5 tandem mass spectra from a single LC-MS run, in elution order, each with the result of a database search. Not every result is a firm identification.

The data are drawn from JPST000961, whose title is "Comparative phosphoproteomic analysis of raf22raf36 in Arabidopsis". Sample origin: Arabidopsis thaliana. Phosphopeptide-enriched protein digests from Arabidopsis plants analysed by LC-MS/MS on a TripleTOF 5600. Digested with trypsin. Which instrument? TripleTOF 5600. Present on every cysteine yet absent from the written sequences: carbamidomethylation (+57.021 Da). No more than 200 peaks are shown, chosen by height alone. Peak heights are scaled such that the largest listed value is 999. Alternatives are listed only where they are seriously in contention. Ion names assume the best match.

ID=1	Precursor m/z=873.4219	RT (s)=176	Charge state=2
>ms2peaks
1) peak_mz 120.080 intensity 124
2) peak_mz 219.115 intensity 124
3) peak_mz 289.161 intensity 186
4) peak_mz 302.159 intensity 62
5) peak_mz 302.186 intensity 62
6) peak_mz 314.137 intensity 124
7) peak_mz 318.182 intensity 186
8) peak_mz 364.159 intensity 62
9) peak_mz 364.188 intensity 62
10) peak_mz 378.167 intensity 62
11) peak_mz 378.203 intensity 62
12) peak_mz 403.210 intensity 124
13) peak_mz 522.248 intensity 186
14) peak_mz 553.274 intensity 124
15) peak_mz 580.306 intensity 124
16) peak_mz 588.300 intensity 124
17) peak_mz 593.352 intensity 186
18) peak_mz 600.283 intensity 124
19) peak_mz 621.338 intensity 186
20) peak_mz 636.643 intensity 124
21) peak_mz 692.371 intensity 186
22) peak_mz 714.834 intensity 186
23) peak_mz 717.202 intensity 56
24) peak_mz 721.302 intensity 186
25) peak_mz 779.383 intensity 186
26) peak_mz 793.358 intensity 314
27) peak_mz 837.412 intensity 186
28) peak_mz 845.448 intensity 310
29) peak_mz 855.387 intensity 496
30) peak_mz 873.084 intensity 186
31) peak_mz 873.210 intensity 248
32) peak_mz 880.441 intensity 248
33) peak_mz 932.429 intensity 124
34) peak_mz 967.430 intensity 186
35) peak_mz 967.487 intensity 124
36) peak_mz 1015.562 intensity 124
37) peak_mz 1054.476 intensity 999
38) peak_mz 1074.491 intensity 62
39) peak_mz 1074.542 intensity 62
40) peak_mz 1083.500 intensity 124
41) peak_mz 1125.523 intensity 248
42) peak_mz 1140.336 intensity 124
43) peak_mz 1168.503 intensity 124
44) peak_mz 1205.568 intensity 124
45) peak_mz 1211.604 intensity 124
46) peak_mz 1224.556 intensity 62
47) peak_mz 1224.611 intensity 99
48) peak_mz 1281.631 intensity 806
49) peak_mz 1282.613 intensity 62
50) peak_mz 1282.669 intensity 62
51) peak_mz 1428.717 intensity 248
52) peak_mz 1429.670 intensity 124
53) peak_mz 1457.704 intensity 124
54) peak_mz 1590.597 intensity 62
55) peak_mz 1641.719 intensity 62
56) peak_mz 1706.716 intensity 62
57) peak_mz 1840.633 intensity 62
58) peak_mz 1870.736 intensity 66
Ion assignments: {"120.080": "imm(F)", "289.161": "y3", "318.182": "b3", "621.338": "b6", "692.371": "b7", "714.834": "y14^2", "967.430": "y9", "1054.476": "y10", "1125.523": "y11", "1281.631": "y13", "1457.704": "b14"}
What it could be:
1) GFIFGVASSAYQ[Deamidated]VEGGR, 35%
2) other, 65%

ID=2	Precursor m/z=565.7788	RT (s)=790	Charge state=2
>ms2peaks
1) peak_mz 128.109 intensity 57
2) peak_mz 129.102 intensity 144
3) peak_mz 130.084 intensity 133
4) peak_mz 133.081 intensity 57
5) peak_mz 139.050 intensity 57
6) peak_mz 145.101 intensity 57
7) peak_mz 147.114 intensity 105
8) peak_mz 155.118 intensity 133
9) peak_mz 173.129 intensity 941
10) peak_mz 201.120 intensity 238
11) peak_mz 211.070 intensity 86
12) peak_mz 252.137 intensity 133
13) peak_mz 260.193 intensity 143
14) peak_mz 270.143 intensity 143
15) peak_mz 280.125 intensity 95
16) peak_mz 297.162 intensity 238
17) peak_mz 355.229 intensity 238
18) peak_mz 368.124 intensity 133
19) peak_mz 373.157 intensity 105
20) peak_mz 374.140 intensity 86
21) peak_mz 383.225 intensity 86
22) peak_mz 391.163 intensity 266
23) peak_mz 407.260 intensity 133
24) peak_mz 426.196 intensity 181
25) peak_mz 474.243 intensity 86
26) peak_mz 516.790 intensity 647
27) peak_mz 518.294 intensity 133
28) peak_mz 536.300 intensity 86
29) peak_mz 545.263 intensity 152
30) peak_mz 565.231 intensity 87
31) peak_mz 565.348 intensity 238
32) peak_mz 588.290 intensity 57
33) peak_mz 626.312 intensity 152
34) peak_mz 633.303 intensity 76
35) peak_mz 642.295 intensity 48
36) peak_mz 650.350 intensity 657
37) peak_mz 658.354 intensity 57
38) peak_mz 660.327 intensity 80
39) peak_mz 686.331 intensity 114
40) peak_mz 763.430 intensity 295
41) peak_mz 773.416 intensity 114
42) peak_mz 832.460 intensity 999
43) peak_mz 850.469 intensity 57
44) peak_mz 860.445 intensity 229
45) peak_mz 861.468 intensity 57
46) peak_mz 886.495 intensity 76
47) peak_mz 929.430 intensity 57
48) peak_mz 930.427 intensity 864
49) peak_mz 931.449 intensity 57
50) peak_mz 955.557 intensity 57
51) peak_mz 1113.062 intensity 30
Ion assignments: {"129.102": "y1-H2O", "130.084": "y1-NH3", "147.114": "y1", "173.129": "a2", "201.120": "b2", "260.193": "y2", "270.143": "b3-H3PO4", "368.124": "b3", "383.225": "b4-H3PO4", "407.260": "y3", "516.790": "precursor-H3PO4^2", "518.294": "y4-H2O", "536.300": "y4", "626.312": "b6-H3PO4", "650.350": "y5", "763.430": "y6", "832.460": "y7-H3PO4", "930.427": "y7"}
What it could be:
1) SLS[Phospho]INEFLK, 99%
Modifications: phosphorylation on S3
Chemical formula: C48H80N11O18P
Error: +0.9 ppm

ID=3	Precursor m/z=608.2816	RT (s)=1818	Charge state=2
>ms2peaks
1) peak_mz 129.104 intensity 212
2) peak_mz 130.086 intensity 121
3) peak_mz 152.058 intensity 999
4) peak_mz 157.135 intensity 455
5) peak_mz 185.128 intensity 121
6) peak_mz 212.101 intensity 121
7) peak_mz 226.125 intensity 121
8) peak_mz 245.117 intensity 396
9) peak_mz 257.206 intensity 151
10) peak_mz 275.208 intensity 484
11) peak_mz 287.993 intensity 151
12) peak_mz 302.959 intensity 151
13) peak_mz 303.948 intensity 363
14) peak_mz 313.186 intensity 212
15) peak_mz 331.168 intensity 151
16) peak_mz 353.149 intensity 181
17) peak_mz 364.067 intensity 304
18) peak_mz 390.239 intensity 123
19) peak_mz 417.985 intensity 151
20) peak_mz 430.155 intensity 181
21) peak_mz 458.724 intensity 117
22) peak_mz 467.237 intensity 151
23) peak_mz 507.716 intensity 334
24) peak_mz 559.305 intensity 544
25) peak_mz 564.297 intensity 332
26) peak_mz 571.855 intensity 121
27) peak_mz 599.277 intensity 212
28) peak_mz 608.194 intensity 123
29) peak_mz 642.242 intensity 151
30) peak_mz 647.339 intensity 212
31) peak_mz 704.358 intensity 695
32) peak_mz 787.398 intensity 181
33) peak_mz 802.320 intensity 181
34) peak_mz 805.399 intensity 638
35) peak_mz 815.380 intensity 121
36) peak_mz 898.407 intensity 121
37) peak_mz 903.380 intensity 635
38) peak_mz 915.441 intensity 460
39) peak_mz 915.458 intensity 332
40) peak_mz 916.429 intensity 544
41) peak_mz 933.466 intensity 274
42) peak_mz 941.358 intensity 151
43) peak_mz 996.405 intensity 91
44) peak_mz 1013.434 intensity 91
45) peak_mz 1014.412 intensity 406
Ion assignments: {"130.086": "y1-NH3", "157.135": "a2", "185.128": "b2", "275.208": "y2", "313.186": "b3", "467.237": "y9-H3PO4^2", "564.297": "y5", "599.277": "precursor-H2O^2", "647.339": "y6-H3PO4", "704.358": "y7-H3PO4", "805.399": "y8-H3PO4", "903.380": "y8", "933.466": "y9-H3PO4", "941.358": "b9", "1013.434": "y9-H2O", "1014.412": "y9-NH3"}
What it could be:
1) ALQTGT[Phospho]SSDKK, 85%
2) ALQTGTSS[Phospho]DKK, 5%
3) ALQTGTS[Phospho]SDKK, 5%
Modifications: phosphorylation on T6
Chemical formula: C46H83N14O22P
Error: -4.7 ppm

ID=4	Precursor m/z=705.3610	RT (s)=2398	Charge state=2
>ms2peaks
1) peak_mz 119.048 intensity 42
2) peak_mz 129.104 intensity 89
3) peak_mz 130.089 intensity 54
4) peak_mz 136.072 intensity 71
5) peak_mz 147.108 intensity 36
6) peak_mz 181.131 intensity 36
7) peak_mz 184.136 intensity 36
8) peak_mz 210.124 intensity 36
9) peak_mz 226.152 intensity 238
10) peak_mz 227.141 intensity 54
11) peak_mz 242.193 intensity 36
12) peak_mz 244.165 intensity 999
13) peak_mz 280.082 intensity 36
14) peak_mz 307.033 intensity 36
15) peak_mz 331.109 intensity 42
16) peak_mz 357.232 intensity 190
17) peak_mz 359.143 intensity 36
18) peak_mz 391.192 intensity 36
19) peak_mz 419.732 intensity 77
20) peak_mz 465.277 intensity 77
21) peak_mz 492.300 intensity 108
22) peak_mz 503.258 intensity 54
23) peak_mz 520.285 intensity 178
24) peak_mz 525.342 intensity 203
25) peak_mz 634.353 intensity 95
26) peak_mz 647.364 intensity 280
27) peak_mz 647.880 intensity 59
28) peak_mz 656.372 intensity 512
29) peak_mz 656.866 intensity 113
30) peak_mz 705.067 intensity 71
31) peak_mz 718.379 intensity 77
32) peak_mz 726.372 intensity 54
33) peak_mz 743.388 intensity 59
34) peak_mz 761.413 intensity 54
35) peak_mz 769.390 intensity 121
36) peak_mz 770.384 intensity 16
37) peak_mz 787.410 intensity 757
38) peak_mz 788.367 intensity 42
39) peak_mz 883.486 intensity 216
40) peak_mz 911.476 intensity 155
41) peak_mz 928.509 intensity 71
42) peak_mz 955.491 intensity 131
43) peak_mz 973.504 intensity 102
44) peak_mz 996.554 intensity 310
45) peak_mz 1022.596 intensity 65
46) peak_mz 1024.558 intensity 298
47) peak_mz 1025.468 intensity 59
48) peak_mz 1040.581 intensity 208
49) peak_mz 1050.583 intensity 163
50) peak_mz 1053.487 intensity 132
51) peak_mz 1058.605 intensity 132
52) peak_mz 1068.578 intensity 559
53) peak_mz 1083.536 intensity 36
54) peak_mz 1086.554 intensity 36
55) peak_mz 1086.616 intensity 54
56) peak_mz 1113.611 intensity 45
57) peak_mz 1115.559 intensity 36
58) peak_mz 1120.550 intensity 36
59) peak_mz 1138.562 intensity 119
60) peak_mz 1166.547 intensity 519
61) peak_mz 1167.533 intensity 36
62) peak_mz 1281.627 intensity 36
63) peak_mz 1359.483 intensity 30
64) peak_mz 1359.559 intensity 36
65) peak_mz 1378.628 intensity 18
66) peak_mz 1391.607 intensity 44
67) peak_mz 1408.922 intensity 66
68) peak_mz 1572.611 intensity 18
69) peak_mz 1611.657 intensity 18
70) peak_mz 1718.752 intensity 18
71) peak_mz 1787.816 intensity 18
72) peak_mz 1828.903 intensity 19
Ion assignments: {"129.104": "y1-H2O", "130.089": "y1-NH3", "226.152": "y2-H2O", "227.141": "y2-NH3", "242.193": "a2", "244.165": "y2", "357.232": "b3", "503.258": "b4-NH3", "520.285": "b4", "525.342": "y5", "656.372": "precursor-H3PO4^2", "718.379": "b6", "787.410": "b7-H3PO4", "955.491": "b9-H3PO4", "1053.487": "b9", "1068.578": "b10-H3PO4", "1138.562": "a10", "1166.547": "b10"}
What it could be:
1) RLSYPTS[Phospho]PALPK, 98%
Modifications: phosphorylation on S7
Chemical formula: C61H101N16O20P
Error: -2.9 ppm

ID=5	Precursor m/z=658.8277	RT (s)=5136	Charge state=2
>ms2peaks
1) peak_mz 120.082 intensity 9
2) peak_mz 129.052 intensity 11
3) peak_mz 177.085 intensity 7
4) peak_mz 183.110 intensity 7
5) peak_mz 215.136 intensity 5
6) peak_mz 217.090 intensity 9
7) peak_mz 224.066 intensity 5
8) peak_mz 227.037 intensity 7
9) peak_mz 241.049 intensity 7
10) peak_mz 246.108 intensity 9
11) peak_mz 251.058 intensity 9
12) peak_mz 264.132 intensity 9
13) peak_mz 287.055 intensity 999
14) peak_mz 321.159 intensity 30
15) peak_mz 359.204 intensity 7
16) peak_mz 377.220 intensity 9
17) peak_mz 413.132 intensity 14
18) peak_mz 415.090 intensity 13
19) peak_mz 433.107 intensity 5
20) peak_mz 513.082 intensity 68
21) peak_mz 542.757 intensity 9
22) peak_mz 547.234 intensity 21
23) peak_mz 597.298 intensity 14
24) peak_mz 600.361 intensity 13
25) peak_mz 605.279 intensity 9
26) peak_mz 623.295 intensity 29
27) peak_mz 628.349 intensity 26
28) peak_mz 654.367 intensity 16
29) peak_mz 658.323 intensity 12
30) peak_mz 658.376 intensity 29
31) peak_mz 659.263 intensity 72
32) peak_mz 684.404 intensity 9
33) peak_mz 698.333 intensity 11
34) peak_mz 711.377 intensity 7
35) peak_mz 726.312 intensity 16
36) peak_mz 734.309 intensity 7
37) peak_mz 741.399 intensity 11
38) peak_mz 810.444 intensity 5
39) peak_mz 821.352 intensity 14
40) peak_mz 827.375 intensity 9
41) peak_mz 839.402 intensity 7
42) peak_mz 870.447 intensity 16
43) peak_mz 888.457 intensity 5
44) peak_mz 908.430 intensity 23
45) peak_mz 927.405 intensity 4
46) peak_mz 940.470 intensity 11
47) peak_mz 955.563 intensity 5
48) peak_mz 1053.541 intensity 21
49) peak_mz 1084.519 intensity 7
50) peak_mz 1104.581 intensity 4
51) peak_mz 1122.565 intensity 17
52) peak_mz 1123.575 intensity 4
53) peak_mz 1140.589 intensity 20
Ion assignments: {"177.085": "y2", "215.136": "b2", "246.108": "y3-H2O", "684.404": "y7", "810.444": "y9-H3PO4", "827.375": "b8", "908.430": "y9", "940.470": "b9", "955.563": "b10-H3PO4", "1053.541": "b10", "1084.519": "y11-H2O", "1122.565": "b11-H2O", "1123.575": "b11-H2O iso1", "1140.589": "b11"}
What it could be:
1) LTPPGS[Phospho]PPILSAS, 55%
2) LT[Phospho]PPGSPPILSAS, 10%
3) other, 35%